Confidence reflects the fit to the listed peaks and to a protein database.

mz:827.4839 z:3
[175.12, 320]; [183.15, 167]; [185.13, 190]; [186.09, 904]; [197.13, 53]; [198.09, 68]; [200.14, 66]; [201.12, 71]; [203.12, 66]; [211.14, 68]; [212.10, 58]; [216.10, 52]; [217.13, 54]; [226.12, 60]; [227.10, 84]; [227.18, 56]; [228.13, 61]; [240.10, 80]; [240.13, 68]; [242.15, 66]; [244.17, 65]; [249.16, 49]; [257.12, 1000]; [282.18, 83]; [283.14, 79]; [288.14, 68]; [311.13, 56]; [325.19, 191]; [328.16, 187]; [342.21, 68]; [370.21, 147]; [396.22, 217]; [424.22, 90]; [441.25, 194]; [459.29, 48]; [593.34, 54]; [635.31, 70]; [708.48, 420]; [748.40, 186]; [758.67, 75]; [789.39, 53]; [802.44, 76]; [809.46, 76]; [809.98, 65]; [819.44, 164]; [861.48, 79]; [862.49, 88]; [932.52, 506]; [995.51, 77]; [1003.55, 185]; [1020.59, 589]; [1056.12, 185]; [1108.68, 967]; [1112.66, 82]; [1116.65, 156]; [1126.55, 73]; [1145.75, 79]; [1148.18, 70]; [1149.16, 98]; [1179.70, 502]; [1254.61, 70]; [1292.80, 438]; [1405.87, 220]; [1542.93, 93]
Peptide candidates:
  GQALAPELSAHLLAPALPLTELVR - fairly high
Elemental formula: C113H190N30O32
Share of listed intensity explained: 62%
Cleavages seen: 10 of 23
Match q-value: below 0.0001
Observed mass: 2479.430 Da
Order not fixed by the main ion series: G1-Q2, P6-A10, P15-V23
Annotation:
[175.12, 320] <y1>; [183.15, 167] <int(LP-CO)>; [185.13, 190] <int(AL)>; [186.09, 904] <b2>; [197.13, 53] <unassigned>; [198.09, 68] <unassigned>; [200.14, 66] <unassigned>; [201.12, 71] <int(LS)>; [203.12, 66] <unassigned>; [211.14, 68] <int(LP)>; [212.10, 58] <unassigned>; [216.10, 52] <unassigned>; [217.13, 54] <unassigned>; [226.12, 60] <unassigned>; [227.10, 84] <int(PE)>; [227.18, 56] <int(LL)>; [228.13, 61] <unassigned>; [240.10, 80] <b3-NH3>; [240.13, 68] <int(APA)>; [242.15, 66] <unassigned>; [244.17, 65] <unassigned>; [249.16, 49] <unassigned>; [257.12, 1000] <b3>; [282.18, 83] <int(LAP)>; [283.14, 79] <unassigned>; [288.14, 68] <unassigned>; [311.13, 56] <unassigned>; [325.19, 191] <unassigned>; [328.16, 187] <unassigned>; [342.21, 68] <a4>; [370.21, 147] <b4>; [396.22, 217] <unassigned>; [424.22, 90] <b5-NH3>; [441.25, 194] <b5>; [459.29, 48] <unassigned>; [593.34, 54] <unassigned>; [635.31, 70] <int(PELSAH)>; [708.48, 420] <unassigned>; [748.40, 186] <unassigned>; [758.67, 75] <unassigned>; [789.39, 53] <unassigned>; [802.44, 76] <unassigned>; [809.46, 76] <unassigned>; [809.98, 65] <unassigned>; [819.44, 164] <unassigned>; [861.48, 79] <unassigned>; [862.49, 88] <unassigned>; [932.52, 506] <unassigned>; [995.51, 77] <unassigned>; [1003.55, 185] <unassigned>; [1020.59, 589] <y19++>; [1056.12, 185] <y20++>; [1108.68, 967] <y10>; [1112.66, 82] <y21++>; [1116.65, 156] <unassigned>; [1126.55, 73] <unassigned>; [1145.75, 79] <unassigned>; [1148.18, 70] <y22++>; [1149.16, 98] <unassigned>; [1179.70, 502] <y11>; [1254.61, 70] <unassigned>; [1292.80, 438] <y12>; [1405.87, 220] <y13>; [1542.93, 93] <y14>

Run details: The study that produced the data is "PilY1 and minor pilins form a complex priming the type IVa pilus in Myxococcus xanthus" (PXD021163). Sample source (organism): Myxococcus xanthus DK 1622. Conditions of this sample: strain: DK1622 derivative. Digested with trypsin. Tandem mass spectra were obtained on Q Exactive.